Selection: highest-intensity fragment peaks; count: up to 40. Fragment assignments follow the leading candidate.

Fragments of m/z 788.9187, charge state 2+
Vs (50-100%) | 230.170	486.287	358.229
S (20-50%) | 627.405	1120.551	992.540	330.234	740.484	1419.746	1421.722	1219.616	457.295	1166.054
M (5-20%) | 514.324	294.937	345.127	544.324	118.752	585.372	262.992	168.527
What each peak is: {"1120.55": "y10", "1219.62": "y11 +V", "358.23": "b1 +[TMT6plex]-Q", "457.30": "b2 +V", "514.32": "b3 +G", "627.41": "b4 +I", "740.48": "b5 +I", "330.23": "a1", "230.17": "intact tag"}
Candidate: [TMT6plex]-QVGIIC[Carbamidomethyl]GQESTR - fairly high
Mods: a TMT 6/10/11-plex tag on the N-terminus and carbamidomethylation on C6
Monoisotopic mass: 1575.8242 Da
Mass error: -0.8 ppm
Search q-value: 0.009
Organism: Homo sapiens
Precursor neutral mass: 1575.823 Da

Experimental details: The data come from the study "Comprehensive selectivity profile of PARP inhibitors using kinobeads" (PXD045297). Sample source (organism): Homo sapiens. Sample conditions: material: lysate mix of HEK293, K-562, HepG2 cells and placenta; method: kinobeads pull-down, TMT labelled. Peptides were produced with trypsin as the protease.